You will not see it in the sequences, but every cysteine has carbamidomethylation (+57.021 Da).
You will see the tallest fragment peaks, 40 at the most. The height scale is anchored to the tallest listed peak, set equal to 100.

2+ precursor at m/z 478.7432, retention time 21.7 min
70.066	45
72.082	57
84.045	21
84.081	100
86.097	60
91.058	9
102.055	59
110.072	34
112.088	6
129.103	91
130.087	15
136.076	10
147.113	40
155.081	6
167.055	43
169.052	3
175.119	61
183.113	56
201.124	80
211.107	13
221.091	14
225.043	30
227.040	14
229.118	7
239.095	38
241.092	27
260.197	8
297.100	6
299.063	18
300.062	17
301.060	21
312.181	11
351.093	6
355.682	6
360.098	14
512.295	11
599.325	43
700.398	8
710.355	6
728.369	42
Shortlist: {"EVESSLHR": "99%"}
Formula: C39H65N13O15; Residues the ladder does not order: E1-V2, S5-L6
Ions assigned:
  175.119 y1+
  312.181 y2+
  512.295 y4+
  599.325 y5+
  728.369 y6+
  229.118 b2+
  710.355 y6-H2O+
  355.682 y6-H2O++
  211.107 b2-H2O+
  102.055 a1+
  201.124 a2+
  72.082 imm(V)
  84.045 imm(E-H2O)
  86.097 imm(L/I)
  110.072 imm(H)
  112.088 imm(R-NH3)

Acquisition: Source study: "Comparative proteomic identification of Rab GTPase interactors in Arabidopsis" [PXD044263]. The specimen is from Arabidopsis thaliana. Conditions of this sample: strain: Col-0; material: roots; treatment: naphthyl acetic acid; dose: 5 µM; time: 3 days after treatment (17 days growth); medium: 0.3x Murashige and Skoog, 1% sucrose, liquid; extract: anti-GFP co-immunoprecipitation of crosslinked microsomes. Digestion: trypsin. MS used: Q Exactive.